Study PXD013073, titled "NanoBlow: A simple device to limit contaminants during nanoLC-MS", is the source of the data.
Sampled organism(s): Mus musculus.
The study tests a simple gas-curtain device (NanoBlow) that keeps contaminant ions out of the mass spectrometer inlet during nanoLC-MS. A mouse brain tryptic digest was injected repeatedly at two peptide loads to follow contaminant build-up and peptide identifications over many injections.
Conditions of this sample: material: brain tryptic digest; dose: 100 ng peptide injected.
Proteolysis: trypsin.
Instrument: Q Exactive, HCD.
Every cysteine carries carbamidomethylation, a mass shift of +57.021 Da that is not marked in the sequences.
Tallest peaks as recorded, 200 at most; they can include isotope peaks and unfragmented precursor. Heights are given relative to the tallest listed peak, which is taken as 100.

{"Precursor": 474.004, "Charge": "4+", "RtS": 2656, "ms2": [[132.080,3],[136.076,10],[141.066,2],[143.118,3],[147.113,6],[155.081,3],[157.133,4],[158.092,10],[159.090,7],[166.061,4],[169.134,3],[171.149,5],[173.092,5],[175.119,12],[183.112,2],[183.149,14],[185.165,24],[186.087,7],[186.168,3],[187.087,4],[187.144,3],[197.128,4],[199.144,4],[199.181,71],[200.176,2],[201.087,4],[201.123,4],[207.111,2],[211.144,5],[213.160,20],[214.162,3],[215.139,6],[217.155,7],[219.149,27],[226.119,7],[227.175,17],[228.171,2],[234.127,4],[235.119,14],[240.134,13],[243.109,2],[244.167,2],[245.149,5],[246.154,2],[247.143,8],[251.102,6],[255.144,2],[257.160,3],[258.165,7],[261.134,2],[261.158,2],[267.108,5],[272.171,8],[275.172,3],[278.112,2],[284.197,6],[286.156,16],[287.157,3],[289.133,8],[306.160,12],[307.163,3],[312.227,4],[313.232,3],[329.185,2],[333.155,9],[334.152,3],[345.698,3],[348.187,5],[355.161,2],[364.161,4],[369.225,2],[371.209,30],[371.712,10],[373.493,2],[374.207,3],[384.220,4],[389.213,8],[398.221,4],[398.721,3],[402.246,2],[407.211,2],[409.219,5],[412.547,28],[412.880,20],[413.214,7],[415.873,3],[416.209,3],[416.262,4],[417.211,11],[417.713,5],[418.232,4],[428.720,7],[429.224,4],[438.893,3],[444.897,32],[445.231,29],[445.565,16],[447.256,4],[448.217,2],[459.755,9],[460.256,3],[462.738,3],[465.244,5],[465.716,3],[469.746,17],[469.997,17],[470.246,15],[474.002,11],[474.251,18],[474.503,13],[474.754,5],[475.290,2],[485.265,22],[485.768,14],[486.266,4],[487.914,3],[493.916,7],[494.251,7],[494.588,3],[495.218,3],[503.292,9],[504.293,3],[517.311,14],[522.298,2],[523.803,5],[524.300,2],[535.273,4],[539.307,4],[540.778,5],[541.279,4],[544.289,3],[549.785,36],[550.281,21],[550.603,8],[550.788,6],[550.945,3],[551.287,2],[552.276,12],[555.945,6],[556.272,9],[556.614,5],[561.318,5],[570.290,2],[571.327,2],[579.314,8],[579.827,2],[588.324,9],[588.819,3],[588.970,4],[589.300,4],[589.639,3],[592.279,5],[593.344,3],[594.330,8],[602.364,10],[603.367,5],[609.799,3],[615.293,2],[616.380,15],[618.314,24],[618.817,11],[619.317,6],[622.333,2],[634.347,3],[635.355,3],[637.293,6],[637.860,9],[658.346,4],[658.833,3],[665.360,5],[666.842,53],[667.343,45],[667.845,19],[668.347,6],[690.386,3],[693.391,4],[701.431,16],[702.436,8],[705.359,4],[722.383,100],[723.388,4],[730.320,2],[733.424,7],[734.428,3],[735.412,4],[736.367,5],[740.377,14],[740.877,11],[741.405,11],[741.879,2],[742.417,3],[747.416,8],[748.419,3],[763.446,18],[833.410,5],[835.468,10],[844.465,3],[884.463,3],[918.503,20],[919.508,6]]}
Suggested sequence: KVWFPHELDGQGARPR
ID confidence: very high
Calculated monoisotopic mass: 1891.9805 Da
Share of listed intensity explained: 42%
Cleavages seen: 11 of 15
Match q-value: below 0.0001
Protein's organism: Mus musculus
Fragment annotation: y(1) at 175.119, y(2) at 272.171, y(7) at 741.405, y(7)^2+ at 371.209, y(8)^2+ at 428.720, y(9)^2+ at 485.265, y(10)^2+ at 549.785, y(11)^2+ at 618.314, y(11)^3+ at 412.547, y(12)^2+ at 666.842, y(12)^3+ at 444.897, y(13)^2+ at 740.377, y(13)^3+ at 493.916, y(14)^2+ at 833.410, y(14)^3+ at 555.945, y(14)^4+ at 417.211, y(15)^3+ at 588.970, b(2) at 228.171, b(4) at 561.318, b(6)^2+ at 398.221, b(7)^2+ at 462.738, y(1)-NH3 at 158.092, y(2)-NH3 at 255.144, y(5)-NH3 at 539.307, y(10)-H2O^2+ at 540.778, y(11)-NH3^2+ at 609.799, b(2)-NH3 at 211.144, b(4)-NH3 at 544.289, b(6)-H2O^2+ at 389.213, a(2) at 200.176, prec-NH3^4+ at 469.746, prec^4+ at 474.002, int(GQG) at 243.109, int(PHE) at 364.161, int(HELD) at 495.218, Imm-W at 159.090, y(7)^2+ isotope at 371.712, b(6)^2+ isotope at 398.721, y(11)^3+ isotope at 412.880, y(11)^3+ 2nd isotope at 413.214, y(8)^2+ isotope at 429.224, y(12)^3+ isotope at 445.231, y(12)^3+ 2nd isotope at 445.565, prec-NH3^4+ isotope at 469.997, prec-NH3^4+ 2nd isotope at 470.246, prec^4+ isotope at 474.251, prec^4+ 2nd isotope at 474.503, prec^4+ 3rd isotope at 474.754, y(9)^2+ isotope at 485.768, y(9)^2+ 2nd isotope at 486.266, y(13)^3+ isotope at 494.251, y(13)^3+ 2nd isotope at 494.588, y(10)-H2O^2+ isotope at 541.279, y(15)^3+ isotope at 589.300, y(15)^3+ 2nd isotope at 589.639, y(11)^2+ isotope at 618.817, y(11)^2+ 2nd isotope at 619.317, y(12)^2+ isotope at 667.343, y(12)^2+ 2nd isotope at 667.845, y(12)^2+ 3rd isotope at 668.347, y(13)^2+ isotope at 740.877
Probably co-isolated: NAFVTGIAR/2 at m/z 474.77, with b(2) at 186.087, y(2) at 246.154, b(3) at 333.155, y(4) at 416.262, y(5) at 517.311, y(6) at 616.380, y(7) at 763.446